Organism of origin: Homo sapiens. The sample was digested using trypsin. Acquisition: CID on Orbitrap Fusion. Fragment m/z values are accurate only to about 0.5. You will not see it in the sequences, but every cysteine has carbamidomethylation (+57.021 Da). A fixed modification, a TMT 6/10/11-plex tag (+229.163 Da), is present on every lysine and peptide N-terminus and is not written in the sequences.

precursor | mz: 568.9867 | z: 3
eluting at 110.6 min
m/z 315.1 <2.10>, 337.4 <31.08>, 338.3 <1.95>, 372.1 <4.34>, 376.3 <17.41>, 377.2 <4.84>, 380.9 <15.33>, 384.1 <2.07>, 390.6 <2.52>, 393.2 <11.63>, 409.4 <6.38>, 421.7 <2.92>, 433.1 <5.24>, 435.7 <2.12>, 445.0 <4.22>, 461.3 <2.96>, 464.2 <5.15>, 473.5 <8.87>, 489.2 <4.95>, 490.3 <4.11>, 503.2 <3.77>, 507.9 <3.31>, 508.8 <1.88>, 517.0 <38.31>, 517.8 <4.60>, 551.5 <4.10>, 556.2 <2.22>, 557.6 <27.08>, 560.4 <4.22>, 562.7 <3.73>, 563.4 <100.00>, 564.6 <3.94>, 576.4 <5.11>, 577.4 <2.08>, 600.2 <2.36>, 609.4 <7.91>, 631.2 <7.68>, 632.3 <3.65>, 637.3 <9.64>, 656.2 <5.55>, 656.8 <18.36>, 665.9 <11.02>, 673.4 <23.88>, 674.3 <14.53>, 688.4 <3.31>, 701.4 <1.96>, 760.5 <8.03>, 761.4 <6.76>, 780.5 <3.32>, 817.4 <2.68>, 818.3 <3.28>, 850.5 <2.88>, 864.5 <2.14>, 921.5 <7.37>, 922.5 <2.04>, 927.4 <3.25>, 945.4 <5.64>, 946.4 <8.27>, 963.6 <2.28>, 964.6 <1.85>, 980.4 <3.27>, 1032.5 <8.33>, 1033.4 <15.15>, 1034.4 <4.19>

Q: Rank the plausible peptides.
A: NTWWQSPSIK
Probability: 0.99

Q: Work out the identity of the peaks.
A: 563.4 -> precursor-H2O³⁺; 517.0 -> b6²⁺; 337.4 -> y4²⁺; 673.4 -> y4; 376.3 -> y1; 380.9 -> y5²⁺; 473.5 -> b5²⁺; 1032.5 -> b6; 760.5 -> y5; 631.2 -> b3; 945.4 -> b5; 576.4 -> y3; 377.2 -> y1 M+1; 632.3 -> b3 M+1; 927.4 -> b5-H2O; 817.4 -> b4; 577.4 -> y3 M+1

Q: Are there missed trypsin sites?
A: None present.